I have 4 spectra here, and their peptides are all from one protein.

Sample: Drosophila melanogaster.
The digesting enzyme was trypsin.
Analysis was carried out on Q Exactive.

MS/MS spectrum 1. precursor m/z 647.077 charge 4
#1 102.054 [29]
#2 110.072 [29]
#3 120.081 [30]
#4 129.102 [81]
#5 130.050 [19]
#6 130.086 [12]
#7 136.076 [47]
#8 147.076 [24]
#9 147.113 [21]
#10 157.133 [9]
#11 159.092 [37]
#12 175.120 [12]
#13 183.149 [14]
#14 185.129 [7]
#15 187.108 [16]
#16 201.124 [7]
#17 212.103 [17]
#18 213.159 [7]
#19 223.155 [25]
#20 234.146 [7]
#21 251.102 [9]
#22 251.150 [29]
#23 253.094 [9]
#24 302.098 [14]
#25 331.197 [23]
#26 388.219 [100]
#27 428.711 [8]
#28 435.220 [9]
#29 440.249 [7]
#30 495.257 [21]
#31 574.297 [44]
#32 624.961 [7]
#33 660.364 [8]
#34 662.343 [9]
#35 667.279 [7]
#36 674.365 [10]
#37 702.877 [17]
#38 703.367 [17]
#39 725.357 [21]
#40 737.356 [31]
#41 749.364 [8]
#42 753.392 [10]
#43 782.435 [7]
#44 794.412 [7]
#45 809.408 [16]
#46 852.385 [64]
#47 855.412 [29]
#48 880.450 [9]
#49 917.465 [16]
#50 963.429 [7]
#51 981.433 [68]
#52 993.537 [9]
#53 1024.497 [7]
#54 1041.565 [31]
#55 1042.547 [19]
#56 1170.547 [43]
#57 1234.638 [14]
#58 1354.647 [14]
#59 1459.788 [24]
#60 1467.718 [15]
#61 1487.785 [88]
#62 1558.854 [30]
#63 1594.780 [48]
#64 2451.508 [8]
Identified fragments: {"y1": 147.113, "y2": 234.146, "y3": 331.197, "y4": 388.219, "y5": 574.297, "y6": 737.356, "y7": 852.385, "y8": 981.433, "b4": 440.249, "b7": 782.435, "b9": 993.537, "b12": 1234.638, "b13^2": 674.365, "b14^2": 702.877, "b15^2": 753.392, "y1-H2O": 129.102, "y1-NH3": 130.086, "y8-H2O": 963.429, "b15-H2O": 1487.785, "b16-NH3^2": 794.412, "a2": 187.108, "int(TV)": 201.124, "int(PN)": 212.103, "imm. E": 102.054, "imm. Y": 136.076, "imm. W": 159.092}
Peptide candidates: {"DVKPDKVPNPSGLGTVEDYWGPSK": "99%"}

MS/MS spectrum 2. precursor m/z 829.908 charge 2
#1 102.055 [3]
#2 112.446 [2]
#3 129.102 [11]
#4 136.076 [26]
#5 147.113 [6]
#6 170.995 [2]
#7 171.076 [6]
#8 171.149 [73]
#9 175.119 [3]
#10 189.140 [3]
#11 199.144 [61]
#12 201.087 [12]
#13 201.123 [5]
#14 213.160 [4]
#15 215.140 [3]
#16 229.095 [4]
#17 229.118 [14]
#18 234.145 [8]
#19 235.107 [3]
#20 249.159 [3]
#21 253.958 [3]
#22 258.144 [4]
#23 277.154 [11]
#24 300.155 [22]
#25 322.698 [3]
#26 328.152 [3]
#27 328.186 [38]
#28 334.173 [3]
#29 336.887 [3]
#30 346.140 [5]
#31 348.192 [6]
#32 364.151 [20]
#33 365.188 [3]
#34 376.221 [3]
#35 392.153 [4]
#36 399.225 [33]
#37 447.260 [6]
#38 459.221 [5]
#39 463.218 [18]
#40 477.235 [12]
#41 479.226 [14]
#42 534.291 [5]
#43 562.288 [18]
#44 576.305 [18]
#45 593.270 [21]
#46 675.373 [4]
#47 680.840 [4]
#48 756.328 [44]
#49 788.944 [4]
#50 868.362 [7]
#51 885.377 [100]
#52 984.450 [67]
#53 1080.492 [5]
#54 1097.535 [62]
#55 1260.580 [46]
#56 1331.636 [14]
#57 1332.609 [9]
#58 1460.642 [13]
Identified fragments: {"y1": 147.113, "y2": 234.145, "y3": 365.188, "y4": 479.226, "y5": 593.270, "y6": 756.328, "y7": 885.377, "y8": 984.450, "y9": 1097.535, "y10": 1260.580, "y11": 1331.636, "b2": 199.144, "b3": 328.186, "b4": 399.225, "b5": 562.288, "b6": 675.373, "y1-H2O": 129.102, "y7-NH3": 868.362, "y9-NH3": 1080.492, "a2": 171.149, "a5": 534.291, "int(EA)": 201.087, "int(VE-CO)": 201.123, "int(LV)": 213.160, "int(NN)": 229.095, "int(VE)": 229.118, "int(AY)": 235.107, "int(YL-CO)": 249.159, "int(YL)": 277.154, "int(VEA)": 300.155, "int(EAY-H2O)": 346.140, "int(AYL)": 348.192, "int(EAY)": 364.151, "int(YLV)": 376.221, "int(AYLV)": 447.260, "int(VEAY)": 463.218, "int(EAYL)": 477.235, "imm. E": 102.055, "imm. Y": 136.076}
Peptide candidates: {"VVEAYLVEYNNMSK": "99%"}

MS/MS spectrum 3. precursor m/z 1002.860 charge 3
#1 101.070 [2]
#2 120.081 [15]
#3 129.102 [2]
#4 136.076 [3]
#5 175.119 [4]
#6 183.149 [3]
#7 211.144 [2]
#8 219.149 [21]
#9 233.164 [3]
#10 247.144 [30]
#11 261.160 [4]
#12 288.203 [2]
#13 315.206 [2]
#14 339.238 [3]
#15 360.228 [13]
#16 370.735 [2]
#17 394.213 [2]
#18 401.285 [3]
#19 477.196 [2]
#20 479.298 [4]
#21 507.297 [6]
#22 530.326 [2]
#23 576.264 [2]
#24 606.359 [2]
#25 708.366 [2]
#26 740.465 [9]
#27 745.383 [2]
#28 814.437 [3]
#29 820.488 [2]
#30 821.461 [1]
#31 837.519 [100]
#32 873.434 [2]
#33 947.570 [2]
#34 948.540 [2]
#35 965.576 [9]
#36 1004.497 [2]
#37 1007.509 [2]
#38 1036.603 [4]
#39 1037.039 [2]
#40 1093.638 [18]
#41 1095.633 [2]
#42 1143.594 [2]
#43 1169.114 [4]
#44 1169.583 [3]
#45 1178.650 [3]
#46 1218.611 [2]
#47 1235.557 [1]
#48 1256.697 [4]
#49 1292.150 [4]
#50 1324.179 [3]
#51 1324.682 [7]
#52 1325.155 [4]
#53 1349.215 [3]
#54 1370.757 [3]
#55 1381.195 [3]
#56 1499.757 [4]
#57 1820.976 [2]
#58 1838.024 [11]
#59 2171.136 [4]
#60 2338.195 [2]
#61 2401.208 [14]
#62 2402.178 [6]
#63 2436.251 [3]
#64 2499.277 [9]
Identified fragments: {"y1": 175.119, "y2": 288.203, "y3": 401.285, "y4": 530.326, "y6": 740.465, "y6^2": 370.735, "y7": 837.519, "y8": 965.576, "y9": 1036.603, "y10": 1093.638, "y11": 1256.697, "y12": 1370.757, "y13": 1499.757, "y14^2": 814.437, "y16": 1838.024, "y19": 2171.136, "y20^2": 1143.594, "y21": 2401.208, "y23^2": 1324.179, "b2": 247.144, "b3": 360.228, "b4": 507.297, "b5": 606.359, "y7-NH3": 820.488, "y8-H2O": 947.570, "y8-NH3": 948.540, "y16-NH3": 1820.976, "b9-H2O": 1004.497, "b13-H2O^2": 745.383, "a2": 219.149, "a4": 479.298, "int(PL-CO)": 183.149, "int(PL)": 211.144, "int(IF-CO)": 233.164, "int(IF)": 261.160, "int(PLK)": 339.238, "int(FVDD)": 477.196, "imm. Q": 101.070, "imm. F": 120.081, "imm. Y": 136.076, "y23^2 iso1": 1324.682}
Peptide candidates: {"FVIFVDDVSM[Oxidation]PLKENYGAQPPIELLR": "99%"}

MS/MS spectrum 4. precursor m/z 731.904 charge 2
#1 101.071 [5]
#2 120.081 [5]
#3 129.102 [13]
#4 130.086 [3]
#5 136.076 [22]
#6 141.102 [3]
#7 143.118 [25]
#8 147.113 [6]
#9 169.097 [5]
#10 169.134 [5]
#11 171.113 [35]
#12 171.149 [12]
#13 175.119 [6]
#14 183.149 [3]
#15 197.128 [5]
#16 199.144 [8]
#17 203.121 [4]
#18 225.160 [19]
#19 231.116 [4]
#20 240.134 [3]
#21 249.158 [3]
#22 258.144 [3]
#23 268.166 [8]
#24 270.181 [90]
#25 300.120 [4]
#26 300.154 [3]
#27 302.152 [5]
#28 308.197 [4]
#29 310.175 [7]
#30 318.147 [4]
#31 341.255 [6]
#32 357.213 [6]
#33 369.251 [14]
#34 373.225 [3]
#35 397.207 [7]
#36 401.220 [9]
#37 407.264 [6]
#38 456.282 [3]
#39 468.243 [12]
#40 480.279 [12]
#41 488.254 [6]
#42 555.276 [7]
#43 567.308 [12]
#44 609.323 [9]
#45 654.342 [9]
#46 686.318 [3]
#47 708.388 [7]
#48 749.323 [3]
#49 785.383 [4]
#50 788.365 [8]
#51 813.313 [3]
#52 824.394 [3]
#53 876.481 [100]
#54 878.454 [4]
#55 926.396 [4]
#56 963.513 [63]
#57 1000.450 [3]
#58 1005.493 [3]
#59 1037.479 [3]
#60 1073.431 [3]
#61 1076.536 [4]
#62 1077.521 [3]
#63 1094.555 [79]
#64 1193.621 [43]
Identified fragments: {"y1": 147.113, "y2": 310.175, "y4": 480.279, "y5": 609.323, "y6": 708.388, "y8": 876.481, "y9": 963.513, "y10": 1094.555, "y11": 1193.621, "b2": 171.113, "b3": 270.181, "b4": 369.251, "y1-H2O": 129.102, "y1-NH3": 130.086, "y10-H2O": 1076.536, "y10-NH3": 1077.521, "a2": 143.118, "a4": 341.255, "int(PA-CO)": 141.102, "int(PA)": 169.097, "int(VV-CO)": 171.149, "int(VV)": 199.144, "int(VM-CO)": 203.121, "int(VM)": 231.116, "int(PAV)": 268.166, "int(AVE)": 300.154, "int(VMS)": 318.147, "int(PAVE)": 397.207, "int(PAVEA)": 468.243, "imm. Y": 136.076}
Peptide candidates: {"GLVVMSPAVEAVYK": "99%"}

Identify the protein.
Dynein axonemal heavy chain 7 (Dhc36C, A0A6H2EJG3).